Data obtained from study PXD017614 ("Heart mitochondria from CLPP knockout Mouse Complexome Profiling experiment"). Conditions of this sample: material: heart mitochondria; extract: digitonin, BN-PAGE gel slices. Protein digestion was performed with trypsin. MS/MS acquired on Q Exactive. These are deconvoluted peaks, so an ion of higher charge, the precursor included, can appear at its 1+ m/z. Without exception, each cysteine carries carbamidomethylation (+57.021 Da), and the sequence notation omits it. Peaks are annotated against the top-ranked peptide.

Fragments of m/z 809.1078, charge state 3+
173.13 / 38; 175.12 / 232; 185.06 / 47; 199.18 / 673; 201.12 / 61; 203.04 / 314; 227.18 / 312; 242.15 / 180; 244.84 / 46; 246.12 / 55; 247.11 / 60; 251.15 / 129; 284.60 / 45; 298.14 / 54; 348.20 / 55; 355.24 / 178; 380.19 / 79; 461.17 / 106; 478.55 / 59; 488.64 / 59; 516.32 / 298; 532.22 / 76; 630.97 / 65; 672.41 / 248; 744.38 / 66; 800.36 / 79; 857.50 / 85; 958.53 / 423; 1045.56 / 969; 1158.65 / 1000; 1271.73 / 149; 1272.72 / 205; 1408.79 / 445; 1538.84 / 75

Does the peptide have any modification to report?
No.

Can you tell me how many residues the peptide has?
22 residues.

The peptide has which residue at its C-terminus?
R, that is, arginine.

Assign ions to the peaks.
- y1 +R, 175.12
- y4 +VLE, 516.32
- y6 +GV, 672.41
- y9 +TGQ, 958.53
- y10 +S, 1045.56
- y11 +L, 1158.65
- y12 +L, 1271.73
- y13 +H, 1408.79
- b2 +LL, 227.18
- b3 +Q, 355.24
- a2, 199.18
- LS internal, 201.12
- LQ internal, 242.15
- HL internal, 251.15
- LEH internal, 380.19

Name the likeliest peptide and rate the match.
LLQYADALEHLLSTGQGVVLER
Posterior probability: 99%
Alternative assignments: none in contention